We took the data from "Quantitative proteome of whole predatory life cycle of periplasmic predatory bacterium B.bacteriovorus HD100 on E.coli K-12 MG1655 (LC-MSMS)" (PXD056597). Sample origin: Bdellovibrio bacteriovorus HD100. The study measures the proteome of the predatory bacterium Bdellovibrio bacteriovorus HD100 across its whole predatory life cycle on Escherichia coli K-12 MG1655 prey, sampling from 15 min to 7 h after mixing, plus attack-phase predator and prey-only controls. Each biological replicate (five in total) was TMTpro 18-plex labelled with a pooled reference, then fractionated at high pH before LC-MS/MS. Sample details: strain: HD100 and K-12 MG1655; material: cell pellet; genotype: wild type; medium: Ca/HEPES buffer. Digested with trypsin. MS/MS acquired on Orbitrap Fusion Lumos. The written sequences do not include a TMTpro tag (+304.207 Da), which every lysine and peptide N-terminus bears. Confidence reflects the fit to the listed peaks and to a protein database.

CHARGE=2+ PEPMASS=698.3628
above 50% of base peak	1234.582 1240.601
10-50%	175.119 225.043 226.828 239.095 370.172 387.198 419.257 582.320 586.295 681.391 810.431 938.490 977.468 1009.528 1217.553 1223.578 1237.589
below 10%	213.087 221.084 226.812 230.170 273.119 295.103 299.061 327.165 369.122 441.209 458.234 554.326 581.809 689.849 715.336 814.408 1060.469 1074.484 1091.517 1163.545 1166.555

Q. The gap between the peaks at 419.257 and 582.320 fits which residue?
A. A gap of 163.063 fits tyrosine (Y), residue mass 163.063.

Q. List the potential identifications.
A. NYVEQAPDR
P(correct): 99%

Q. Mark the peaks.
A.
- 175.119: y1
- 387.198: y3
- 458.234: y4
- 586.295: y5
- 715.336: y6
- 814.408: y7
- 977.468: y8
- 419.257: b1
- 582.320: b2
- 681.391: b3
- 810.431: b4
- 938.490: b5
- 1009.528: b6
- 273.119: y2-NH3
- 370.172: y3-NH3
- 441.209: y4-NH3
- 554.326: a2
- 689.849: precursor-NH3++
- 213.087: PD internal

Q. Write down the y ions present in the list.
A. y1, y3, y4, y5, y6, y7 and y8.

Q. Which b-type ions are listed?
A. b1, b2, b3, b4, b5 and b6.

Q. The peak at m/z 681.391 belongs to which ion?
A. At m/z 681.391 the ion is b3, which denotes the first 3 residues (NYV), charge 1+.